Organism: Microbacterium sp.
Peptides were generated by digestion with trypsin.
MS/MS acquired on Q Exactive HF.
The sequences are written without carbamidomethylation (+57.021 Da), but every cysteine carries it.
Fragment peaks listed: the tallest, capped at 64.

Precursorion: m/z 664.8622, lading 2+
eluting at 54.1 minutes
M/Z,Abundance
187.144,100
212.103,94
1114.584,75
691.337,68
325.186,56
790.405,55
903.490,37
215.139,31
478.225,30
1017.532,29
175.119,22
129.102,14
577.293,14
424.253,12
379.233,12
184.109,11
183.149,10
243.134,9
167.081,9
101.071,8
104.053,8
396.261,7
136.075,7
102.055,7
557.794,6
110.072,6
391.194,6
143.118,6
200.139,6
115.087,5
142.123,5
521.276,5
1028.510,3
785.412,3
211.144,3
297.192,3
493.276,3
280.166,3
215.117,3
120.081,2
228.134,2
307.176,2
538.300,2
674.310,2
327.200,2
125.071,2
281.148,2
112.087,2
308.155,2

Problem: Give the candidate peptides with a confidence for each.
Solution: TIPNLVNVSSER [very strong, 99%]

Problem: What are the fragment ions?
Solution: 175.119 [y1] | 391.194 [y3] | 478.225 [y4] | 577.293 [y5] | 691.337 [y6] | 790.405 [y7] | 903.490 [y8] | 1017.532 [y9] | 1114.584 [y10] | 557.794 [y10(2+)] | 215.139 [b2] | 674.310 [y6-NH3] | 187.144 [a2] | 183.149 [internal IP-CO] | 184.109 [internal PN-CO] | 200.139 [internal NL-CO] | 211.144 [internal IP] | 212.103 [internal PN] | 228.134 [internal NL] | 325.186 [internal IPN] | 327.200 [internal NLV] | 424.253 [internal PNLV] | 538.300 [internal PNLVN] | 102.055 [Imm-E] | 112.087 [Imm-R-NH3]

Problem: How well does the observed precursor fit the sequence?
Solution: From the calculated m/z, 664.8621, an error of +0.2 ppm follows.